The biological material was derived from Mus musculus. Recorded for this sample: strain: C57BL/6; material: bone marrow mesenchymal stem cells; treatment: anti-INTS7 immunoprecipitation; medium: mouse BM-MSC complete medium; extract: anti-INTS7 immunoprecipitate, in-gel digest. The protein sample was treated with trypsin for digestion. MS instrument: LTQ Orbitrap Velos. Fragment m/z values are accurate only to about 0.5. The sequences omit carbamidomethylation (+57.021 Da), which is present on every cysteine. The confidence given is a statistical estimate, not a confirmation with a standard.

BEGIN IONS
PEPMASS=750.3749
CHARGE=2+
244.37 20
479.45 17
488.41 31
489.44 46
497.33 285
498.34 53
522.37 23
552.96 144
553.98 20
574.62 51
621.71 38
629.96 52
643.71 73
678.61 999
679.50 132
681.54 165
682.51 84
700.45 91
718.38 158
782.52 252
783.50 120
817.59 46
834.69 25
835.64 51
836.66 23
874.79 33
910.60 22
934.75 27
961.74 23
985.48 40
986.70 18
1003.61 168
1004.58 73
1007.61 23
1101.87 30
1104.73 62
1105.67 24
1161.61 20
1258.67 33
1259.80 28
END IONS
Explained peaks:
y5	497.33
y5 iso1	498.34
y12++	552.96
y14++	629.96
y15++	678.61
b9-H2O	700.45
b9	718.38
y8	782.52
y8 iso1	783.50
y10	910.60
b12-H2O	985.48
b12	1003.61
b12 iso1	1004.58
y11	1007.61
y12	1104.73
y12 iso1	1105.67
y13	1161.61
y14	1258.67
y14 iso1	1259.80
Best match: SGPPGPPGAPGMPPGGR[+14.0157] (fairly confident, 85%)
Modifications: methylation on R17
Monoisotopic mass: 1498.7351 Da
Error: +0.1 ppm
Protein match: Far upstream element-binding protein 2 (Khsrp, Q3U0V1)
Taxon: Mus musculus
Measured neutral mass: 1498.735 Da
Order taken from the database: S1-G2, G8-A9, P10-M12, P13-R17